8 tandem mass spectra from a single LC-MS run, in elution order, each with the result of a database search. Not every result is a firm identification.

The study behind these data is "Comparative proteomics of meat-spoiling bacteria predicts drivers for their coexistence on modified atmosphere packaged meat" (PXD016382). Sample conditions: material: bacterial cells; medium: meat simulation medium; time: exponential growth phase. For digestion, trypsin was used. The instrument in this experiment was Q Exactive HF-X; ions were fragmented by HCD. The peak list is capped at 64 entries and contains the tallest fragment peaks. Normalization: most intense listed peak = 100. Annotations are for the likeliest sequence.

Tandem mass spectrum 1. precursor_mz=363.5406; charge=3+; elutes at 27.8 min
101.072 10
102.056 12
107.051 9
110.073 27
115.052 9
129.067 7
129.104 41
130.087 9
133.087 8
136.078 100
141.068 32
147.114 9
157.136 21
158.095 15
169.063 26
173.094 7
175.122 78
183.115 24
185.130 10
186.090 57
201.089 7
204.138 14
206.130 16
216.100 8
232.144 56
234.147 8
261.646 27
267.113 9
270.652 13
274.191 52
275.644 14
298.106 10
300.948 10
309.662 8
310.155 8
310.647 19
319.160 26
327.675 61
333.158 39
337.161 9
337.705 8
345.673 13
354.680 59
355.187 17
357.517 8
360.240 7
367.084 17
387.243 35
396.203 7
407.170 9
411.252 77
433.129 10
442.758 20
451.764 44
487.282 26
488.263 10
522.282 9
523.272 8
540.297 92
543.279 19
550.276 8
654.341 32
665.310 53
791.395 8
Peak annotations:
* 147.114 = y1+
* 204.138 = y2+
* 319.160 = y3+
* 345.673 = y7++
* 791.395 = y8+
* 396.203 = y8++
* 488.263 = y10++
* 185.130 = b2+
* 129.104 = y1-H2O+
* 130.087 = y1-NH3+
* 337.161 = y7-NH3++
* 157.136 = a2+
Putative peptide: IALTGN(+0.98)KADGK
Conf.: 0.75
Other possibilities: something unlisted (0.25)

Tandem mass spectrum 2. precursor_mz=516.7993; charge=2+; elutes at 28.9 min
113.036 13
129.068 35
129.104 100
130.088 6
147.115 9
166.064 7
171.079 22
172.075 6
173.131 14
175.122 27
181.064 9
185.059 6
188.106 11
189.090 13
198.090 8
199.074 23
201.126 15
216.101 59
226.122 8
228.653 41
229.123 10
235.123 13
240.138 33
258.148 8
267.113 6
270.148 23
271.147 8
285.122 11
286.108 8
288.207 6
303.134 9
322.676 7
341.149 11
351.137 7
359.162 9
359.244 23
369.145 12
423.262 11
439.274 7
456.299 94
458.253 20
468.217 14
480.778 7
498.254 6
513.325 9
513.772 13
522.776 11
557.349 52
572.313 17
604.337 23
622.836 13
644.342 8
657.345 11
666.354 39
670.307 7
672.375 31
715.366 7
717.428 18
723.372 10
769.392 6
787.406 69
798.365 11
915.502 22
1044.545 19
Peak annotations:
* 147.115 = y1+
* 604.337 = y5+
* 717.428 = y6+
* 423.262 = y7++
* 480.778 = y8++
* 258.148 = b5++
* 129.104 = y1-H2O+
* 130.088 = y1-NH3+
Putative peptide: ADKLSEQLK with an M+1 precursor
Conf.: 0.90
Modified residues: none

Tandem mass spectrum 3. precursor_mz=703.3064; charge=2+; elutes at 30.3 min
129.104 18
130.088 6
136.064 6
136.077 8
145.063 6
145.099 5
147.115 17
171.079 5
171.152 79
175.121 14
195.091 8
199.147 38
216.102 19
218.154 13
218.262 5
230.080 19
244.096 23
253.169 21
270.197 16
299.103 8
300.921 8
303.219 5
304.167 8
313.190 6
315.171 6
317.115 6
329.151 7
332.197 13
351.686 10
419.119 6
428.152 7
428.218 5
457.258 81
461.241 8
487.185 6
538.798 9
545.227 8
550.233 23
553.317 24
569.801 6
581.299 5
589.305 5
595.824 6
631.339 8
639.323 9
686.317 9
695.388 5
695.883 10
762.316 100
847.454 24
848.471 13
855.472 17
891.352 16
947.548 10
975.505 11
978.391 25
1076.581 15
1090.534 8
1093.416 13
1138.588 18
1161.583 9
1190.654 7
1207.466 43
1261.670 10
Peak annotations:
* 175.121 = y1+
* 550.233 = y4+
* 762.316 = y6+
* 891.352 = y7+
* 978.391 = y8+
* 1093.416 = y9+
* 1207.466 = y10+
* 199.147 = b2+
* 313.190 = b3+
* 428.218 = b4+
* 171.152 = a2+
* 299.103 = internal-NDS-H2O
* 317.115 = internal-NDS
* 329.151 = internal-VND
* 136.077 = imm. Y
Putative peptide: VVNDSEPDYN(-17.03)DR
Conf.: 0.70
Other possibilities: something unlisted (0.30)

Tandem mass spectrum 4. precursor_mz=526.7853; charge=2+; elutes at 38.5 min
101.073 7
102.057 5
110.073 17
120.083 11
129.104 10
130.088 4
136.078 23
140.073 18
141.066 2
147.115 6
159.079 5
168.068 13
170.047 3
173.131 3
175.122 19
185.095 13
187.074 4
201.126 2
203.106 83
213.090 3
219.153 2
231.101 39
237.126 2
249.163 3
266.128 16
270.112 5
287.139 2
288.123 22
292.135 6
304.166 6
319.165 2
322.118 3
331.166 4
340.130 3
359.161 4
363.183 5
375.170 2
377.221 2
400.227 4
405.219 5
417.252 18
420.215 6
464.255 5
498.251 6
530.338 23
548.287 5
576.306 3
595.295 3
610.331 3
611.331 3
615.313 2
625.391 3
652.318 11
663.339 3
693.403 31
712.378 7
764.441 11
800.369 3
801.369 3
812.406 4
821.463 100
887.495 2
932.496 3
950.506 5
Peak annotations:
* 175.122 = y1+
* 304.166 = y2+
* 417.252 = y3+
* 530.338 = y4+
* 693.403 = y5+
* 764.441 = y6+
* 821.463 = y7+
* 950.506 = y8+
* 231.101 = b2+
* 288.123 = b3+
* 359.161 = b4+
* 287.139 = y2-NH3+
* 400.227 = y3-NH3+
* 932.496 = y8-H2O+
* 213.090 = b2-H2O+
* 270.112 = b3-H2O+
* 203.106 = a2+
* 331.166 = a4+
* 159.079 = internal-EG-CO
* 187.074 = internal-EG
* 292.135 = internal-GAY
* 405.219 = internal-GAYI
* 102.057 = imm. E
* 136.078 = imm. Y
Putative peptide: TEGAYIIER with an M+1 precursor
Conf.: 0.99
Modified residues: none

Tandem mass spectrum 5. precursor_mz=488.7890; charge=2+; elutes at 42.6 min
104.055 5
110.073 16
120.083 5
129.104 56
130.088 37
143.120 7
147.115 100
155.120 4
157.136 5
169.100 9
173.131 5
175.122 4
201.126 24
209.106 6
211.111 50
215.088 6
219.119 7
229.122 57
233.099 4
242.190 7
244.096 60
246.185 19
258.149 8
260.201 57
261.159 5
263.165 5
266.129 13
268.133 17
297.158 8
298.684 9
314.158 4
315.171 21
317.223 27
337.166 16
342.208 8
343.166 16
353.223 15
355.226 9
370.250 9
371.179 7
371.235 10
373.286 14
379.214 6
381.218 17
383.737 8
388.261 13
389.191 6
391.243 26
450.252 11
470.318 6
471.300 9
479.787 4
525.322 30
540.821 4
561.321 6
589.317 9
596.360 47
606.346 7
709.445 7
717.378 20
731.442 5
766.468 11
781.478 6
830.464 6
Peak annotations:
* 147.115 = y1+
* 260.201 = y2+
* 388.261 = y3+
* 525.322 = y4+
* 263.165 = y4++
* 596.360 = y5+
* 298.684 = y5++
* 709.445 = y6+
* 355.226 = y6++
* 766.468 = y7+
* 383.737 = y7++
* 211.111 = b2+
* 268.133 = b3+
* 381.218 = b4+
* 589.317 = b6+
* 717.378 = b7+
* 830.464 = b8+
* 129.104 = y1-H2O+
* 130.088 = y1-NH3+
* 242.190 = y2-H2O+
* 370.250 = y3-H2O+
* 371.235 = y3-NH3+
* 353.223 = a4+
* 561.321 = a6+
* 479.787 = precursor-H2O++
* 209.106 = internal-AH
* 266.129 = internal-HQ
* 337.166 = internal-AHQ
* 379.214 = internal-HQI
* 450.252 = internal-LAHQ
* 110.073 = imm. H
Putative peptide: LN(-17.03)GLAHQIK
Conf.: 0.75
Other possibilities: something unlisted (0.25)

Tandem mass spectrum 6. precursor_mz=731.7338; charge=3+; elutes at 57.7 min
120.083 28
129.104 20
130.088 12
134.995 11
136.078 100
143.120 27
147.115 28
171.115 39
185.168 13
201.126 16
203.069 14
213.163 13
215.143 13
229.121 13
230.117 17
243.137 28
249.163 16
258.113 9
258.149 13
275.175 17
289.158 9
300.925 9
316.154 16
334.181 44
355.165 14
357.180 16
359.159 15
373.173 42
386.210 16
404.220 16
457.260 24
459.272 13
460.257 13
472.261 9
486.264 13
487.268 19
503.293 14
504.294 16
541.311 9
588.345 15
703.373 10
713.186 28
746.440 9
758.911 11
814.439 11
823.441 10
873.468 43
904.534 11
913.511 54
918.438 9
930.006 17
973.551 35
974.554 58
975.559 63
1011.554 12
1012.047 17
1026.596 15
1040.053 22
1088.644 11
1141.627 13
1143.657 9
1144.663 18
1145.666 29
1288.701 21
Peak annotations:
* 147.115 = y1+
* 588.345 = y5+
* 703.373 = y6+
* 913.511 = y8+
* 457.260 = y8++
* 1026.596 = y9+
* 1141.627 = y10+
* 1288.701 = y11+
* 758.911 = y13++
* 873.468 = y15++
* 930.006 = y16++
* 1040.053 = y18++
* 171.115 = b2+
* 334.181 = b3+
* 129.104 = y1-H2O+
* 130.088 = y1-NH3+
* 258.149 = y2-H2O+
* 143.120 = a2+
* 201.126 = internal-EV-CO
* 215.143 = internal-LT
* 229.121 = internal-EV
* 230.117 = internal-TQ
* 258.113 = internal-QE
* 357.180 = internal-QEV
* 359.159 = internal-TQE
* 120.083 = imm. F
* 136.078 = imm. Y
Putative peptide: IGYLTQEVFDLPLDKSPEK with an M+1 precursor
Conf.: 0.99
Modified residues: none

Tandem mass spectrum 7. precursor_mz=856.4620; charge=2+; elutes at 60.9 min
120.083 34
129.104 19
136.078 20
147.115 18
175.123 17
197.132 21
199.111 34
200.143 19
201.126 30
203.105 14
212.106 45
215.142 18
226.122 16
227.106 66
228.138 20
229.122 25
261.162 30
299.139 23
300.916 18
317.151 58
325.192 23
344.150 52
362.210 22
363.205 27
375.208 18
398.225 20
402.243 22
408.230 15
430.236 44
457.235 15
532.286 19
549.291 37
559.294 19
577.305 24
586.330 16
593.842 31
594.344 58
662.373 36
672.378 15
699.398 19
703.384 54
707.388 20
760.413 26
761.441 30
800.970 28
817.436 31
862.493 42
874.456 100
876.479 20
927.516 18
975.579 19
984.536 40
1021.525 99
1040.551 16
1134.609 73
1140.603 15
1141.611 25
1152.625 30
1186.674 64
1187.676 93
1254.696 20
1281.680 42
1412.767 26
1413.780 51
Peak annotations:
* 147.115 = y1+
* 261.162 = y2+
* 362.210 = y3+
* 703.384 = y6+
* 760.413 = y7+
* 817.436 = y8+
* 874.456 = y9+
* 1021.525 = y10+
* 1134.609 = y11+
* 1281.680 = y12+
* 203.105 = b2+
* 317.151 = b3+
* 430.236 = b4+
* 577.305 = b5+
* 129.104 = y1-H2O+
* 299.139 = b3-H2O+
* 559.294 = b5-H2O+
* 672.378 = b6-H2O+
* 876.479 = b8-H2O+
* 402.243 = a4+
* 212.106 = internal-GGP
* 375.208 = internal-NLF
* 120.083 = imm. F
Putative peptide: TTNLFLFGGGPPFTNK with an M+1 precursor
Conf.: 0.99
Modified residues: none

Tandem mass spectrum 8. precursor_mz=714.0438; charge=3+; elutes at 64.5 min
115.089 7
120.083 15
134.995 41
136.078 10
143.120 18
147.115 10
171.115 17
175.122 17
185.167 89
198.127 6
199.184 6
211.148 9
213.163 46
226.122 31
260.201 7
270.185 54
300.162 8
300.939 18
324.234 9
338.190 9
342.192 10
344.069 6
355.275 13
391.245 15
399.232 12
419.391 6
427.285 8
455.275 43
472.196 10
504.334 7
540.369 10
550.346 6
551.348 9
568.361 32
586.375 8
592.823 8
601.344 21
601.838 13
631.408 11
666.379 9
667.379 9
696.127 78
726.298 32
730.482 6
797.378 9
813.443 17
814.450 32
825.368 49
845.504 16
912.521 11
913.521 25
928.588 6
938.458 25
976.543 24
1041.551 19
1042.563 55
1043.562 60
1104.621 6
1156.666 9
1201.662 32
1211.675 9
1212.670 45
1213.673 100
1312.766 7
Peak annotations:
* 175.122 = y1+
* 631.408 = y5+
* 730.482 = y6+
* 845.504 = y7+
* 976.543 = y8+
* 1201.662 = y10+
* 726.298 = b6+
* 825.368 = b7+
* 938.458 = b8+
* 592.823 = y10-NH3++
* 797.378 = a7+
Putative peptide: HC(+57.02)EIDAVLPQMDVVMLLR with an M+1 precursor
Conf.: 0.90
Modified residues: carbamidomethylation on C2